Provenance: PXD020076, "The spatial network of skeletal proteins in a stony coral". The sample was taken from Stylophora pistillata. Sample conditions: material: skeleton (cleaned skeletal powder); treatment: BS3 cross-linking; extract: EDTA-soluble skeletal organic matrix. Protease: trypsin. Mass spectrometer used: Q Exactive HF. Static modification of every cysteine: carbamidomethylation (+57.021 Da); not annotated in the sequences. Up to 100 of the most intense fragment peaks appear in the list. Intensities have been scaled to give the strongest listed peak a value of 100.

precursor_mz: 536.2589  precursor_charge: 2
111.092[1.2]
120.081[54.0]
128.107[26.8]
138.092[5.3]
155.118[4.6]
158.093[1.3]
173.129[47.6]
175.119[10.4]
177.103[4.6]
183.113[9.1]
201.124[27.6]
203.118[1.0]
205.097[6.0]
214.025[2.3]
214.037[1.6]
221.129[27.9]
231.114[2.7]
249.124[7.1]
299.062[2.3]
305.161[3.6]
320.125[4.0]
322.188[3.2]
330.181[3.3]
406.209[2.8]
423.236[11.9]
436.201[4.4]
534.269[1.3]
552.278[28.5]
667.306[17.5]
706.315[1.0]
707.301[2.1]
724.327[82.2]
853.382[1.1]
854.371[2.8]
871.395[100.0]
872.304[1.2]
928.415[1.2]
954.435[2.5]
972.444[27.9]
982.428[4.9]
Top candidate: VTFGN[+0.9840]ETFR (firm)
Mods: deamidation on N5
Monoisotopic mass: 1070.5033 Da
Cleavages seen: 8 of 8
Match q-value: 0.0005
Residues whose order the peaks leave open: none
Peak labels: 120.081 is imm F, 158.093 is y1-NH3, 173.129 is a2, 175.119 is y1, 177.103 is internal FG-CO, 183.113 is b2-H2O, 201.124 is b2, 205.097 is internal FG, 221.129 is internal TF-CO, 231.114 is internal TF-H2O, 249.124 is internal TF, 305.161 is y2-NH3, 320.125 is internal FGN[+0.9840], 322.188 is y2, 330.181 is b3-H2O, 406.209 is y3-NH3, 423.236 is y3, 436.201 is y7(2+), 534.269 is y4-H2O, 552.278 is y4, 667.306 is y5, 706.315 is y6-H2O, 707.301 is y6-NH3, 724.327 is y6, 853.382 is y7-H2O, 854.371 is y7-NH3, 871.395 is y7, 954.435 is y8-H2O, 972.444 is y8